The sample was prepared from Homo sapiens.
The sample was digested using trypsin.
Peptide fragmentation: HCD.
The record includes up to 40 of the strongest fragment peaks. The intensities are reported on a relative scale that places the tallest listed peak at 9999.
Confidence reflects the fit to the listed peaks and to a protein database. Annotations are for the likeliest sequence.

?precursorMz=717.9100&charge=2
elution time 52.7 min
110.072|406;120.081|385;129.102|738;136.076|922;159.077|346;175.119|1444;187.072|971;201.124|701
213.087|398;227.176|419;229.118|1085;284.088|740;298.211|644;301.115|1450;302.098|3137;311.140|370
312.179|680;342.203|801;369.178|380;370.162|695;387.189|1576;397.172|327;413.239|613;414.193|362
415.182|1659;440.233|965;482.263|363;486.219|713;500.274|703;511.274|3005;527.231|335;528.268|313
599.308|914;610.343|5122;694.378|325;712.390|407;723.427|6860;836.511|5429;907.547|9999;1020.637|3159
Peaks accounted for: {"y8+": 907.55, "y6+": 723.43, "y7+": 836.51, "y5+": 610.34, "y9+": 1020.64, "b3+": 302.10, "y4+": 511.27, "b4+": 415.18, "a4+": 387.19, "y1+": 175.12, "internal DL": 229.12, "b2+": 187.07, "y3+": 440.23, "b6+": 599.31, "internal DLL": 342.20, "b3-H2O+": 284.09, "a5+": 500.27, "internal DL-CO": 201.12, "y2+": 312.18, "internal LLA": 298.21, "internal DLLA": 413.24, "internal LL": 227.18, "b7+": 712.39, "Imm-H": 110.07, "a2+": 159.08, "b4-H2O+": 397.17, "b7-H2O+": 694.38, "b5+": 528.27}
Peptide: GQ(+0.98)DLLALIVAQHR
Posterior probability: 99%
Not ruled out: n/a
Modified residues: deamidation on Q2; Molecular formula: C63H107N19O19; Theoretical neutral mass: 1433.7991 Da; Backbone bonds with an ion: 11 of 12; Source protein: Chromodomain-helicase-DNA-binding protein 1-like (CHD1L, Q86WJ1); Position in protein: 794-806